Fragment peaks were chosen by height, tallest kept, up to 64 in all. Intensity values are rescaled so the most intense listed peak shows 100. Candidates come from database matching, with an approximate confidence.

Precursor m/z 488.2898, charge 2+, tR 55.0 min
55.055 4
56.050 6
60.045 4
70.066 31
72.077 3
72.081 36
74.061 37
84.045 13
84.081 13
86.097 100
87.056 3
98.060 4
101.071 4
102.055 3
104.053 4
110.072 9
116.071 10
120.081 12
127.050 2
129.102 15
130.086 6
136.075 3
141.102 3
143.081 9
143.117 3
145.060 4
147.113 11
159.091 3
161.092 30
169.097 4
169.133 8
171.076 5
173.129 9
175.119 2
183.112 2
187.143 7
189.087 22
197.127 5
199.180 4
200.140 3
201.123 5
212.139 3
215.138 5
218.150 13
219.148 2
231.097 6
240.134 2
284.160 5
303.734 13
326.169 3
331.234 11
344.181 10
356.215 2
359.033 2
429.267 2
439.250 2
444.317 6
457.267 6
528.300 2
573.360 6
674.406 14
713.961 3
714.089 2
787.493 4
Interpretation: TSLTEILAK (99%)
Mods: none
Formula: C43H78N10O15
Calculated monoisotopic mass: 974.5648 Da
Matched intensity: 63%
Bonds covered: 7 of 8
Protein's organism: Fructobacillus tropaeoli
Stretches of unproven order: T1-S2
Explained peaks:
55.055 4 n/a
56.050 6 n/a
60.045 4 immonium S
70.066 31 n/a
72.077 3 n/a
72.081 36 n/a
74.061 37 a1
84.045 13 immonium E-H2O
84.081 13 immonium K-NH3
86.097 100 immonium L/I
87.056 3 n/a
98.060 4 n/a
101.071 4 n/a
102.055 3 immonium E
104.053 4 n/a
110.072 9 n/a
116.071 10 n/a
120.081 12 n/a
127.050 2 n/a
129.102 15 y1-H2O
130.086 6 y1-NH3
136.075 3 n/a
141.102 3 n/a
143.081 9 n/a
143.117 3 n/a
145.060 4 n/a
147.113 11 y1
159.091 3 n/a
161.092 30 a2
169.097 4 n/a
169.133 8 n/a
171.076 5 b2-H2O
173.129 9 n/a
175.119 2 n/a
183.112 2 n/a
187.143 7 internal LT-CO
189.087 22 b2
197.127 5 internal LT-H2O
199.180 4 n/a
200.140 3 y2-H2O
201.123 5 y2-NH3
212.139 3 n/a
215.138 5 internal LT
218.150 13 y2
219.148 2 n/a
231.097 6 internal TE
240.134 2 n/a
284.160 5 b3-H2O
303.734 13 n/a
326.169 3 internal LTE-H2O
331.234 11 y3
344.181 10 internal LTE
356.215 2 internal EIL
359.033 2 n/a
429.267 2 n/a
439.250 2 n/a
444.317 6 y4
457.267 6 internal LTEI
528.300 2 n/a
573.360 6 y5
674.406 14 y6
713.961 3 n/a
714.089 2 n/a
787.493 4 y7

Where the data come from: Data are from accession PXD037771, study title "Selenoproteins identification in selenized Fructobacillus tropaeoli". Biological source: Fructobacillus tropaeoli. Sample details: strain: CRL 2034; material: cell-free extract; medium: MRSf; time: 24 h growth; extract: size-exclusion chromatography selenium peak fraction, trypsin digest. Proteins were cut into peptides with trypsin. Data were collected with HCD fragmentation on Q Exactive HF.